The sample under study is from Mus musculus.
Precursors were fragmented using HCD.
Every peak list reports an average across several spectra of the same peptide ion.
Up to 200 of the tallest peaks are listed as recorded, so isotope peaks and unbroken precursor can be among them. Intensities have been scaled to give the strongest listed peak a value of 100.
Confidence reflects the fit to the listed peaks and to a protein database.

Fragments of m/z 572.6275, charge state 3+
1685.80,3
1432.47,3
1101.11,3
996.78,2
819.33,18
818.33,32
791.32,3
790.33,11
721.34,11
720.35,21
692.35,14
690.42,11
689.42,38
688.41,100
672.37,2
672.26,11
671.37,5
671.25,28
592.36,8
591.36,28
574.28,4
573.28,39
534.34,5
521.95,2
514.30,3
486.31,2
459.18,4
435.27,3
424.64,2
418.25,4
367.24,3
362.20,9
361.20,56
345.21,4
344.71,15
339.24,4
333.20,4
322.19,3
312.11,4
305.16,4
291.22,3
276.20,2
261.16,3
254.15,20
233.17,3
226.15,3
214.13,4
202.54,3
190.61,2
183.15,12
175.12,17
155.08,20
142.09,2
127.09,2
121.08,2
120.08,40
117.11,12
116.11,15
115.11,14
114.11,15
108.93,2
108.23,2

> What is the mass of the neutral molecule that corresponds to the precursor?
1714.861 Da. Working: subtract the proton mass 1.00728 from the m/z, then multiply by 3.

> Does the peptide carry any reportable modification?
Reportable modification: yes; an iTRAQ 4-plex tag on the N-terminus and phosphorylation on S1.

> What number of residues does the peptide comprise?
Peptide length = 13 residues.

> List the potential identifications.
1) [iTRAQ4plex]-S[Phospho]FPDFPIPGVLFR (99%)

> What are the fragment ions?
175.12 y1, 322.19 y2, 435.27 y3, 534.34 y4, 591.36 y5, 688.41 y6, 344.71 y6++, 312.11 b1, 459.18 b2, 671.25 b4, 818.33 b5, 305.16 y2-NH3, 418.25 y3-NH3, 361.20 b2-H3PO4, 720.35 b5-H3PO4, 790.33 a5, 127.09 int(PG-CO), 155.08 int(PG), 233.17 int(LF-CO), 254.15 int(PGV), 261.16 int(LF), 367.24 int(IPGV), 514.30 int(PGVLF), 120.08 Imm-F, 114.11 reporter ion, 115.11 reporter ion, 116.11 reporter ion, 117.11 reporter ion, 121.08 Imm-F M+1, 345.21 y6++ M+1, 362.20 b2-H3PO4 M+1, 592.36 y5 M+1, 672.26 b4 M+1, 689.42 y6 M+1, 690.42 y6 M+2, 721.34 b5-H3PO4 M+1, 791.32 a5 M+1, 819.33 b5 M+1

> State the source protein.
Adenine phosphoribosyltransferase (Aprt, P08030), residues 15 to 27.